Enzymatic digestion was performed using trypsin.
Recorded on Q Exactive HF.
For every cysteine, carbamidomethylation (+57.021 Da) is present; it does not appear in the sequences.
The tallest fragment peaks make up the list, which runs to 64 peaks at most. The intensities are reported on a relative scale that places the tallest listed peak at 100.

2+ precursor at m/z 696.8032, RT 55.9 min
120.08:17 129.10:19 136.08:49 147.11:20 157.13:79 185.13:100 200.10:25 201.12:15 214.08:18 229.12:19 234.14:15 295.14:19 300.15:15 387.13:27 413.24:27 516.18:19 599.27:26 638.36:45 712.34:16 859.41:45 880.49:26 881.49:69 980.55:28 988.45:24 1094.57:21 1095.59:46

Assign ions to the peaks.
y1 +K at 147.11, y2 +S at 234.14, y5 +DSY at 599.27, y6 +L at 712.34, y7 +F at 859.41, y8 +E at 988.45, y1-H2O at 129.10, b4-H2O at 387.13, b5-H2O at 516.18, imm. F at 120.08, imm. Y at 136.08

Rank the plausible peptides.
EGAM(ox)EFLDSYSK - 99%

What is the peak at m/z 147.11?
Identity of m/z 147.11: y1 - the last residue (K), charge 1+.

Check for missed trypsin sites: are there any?
Missed cleavages: none.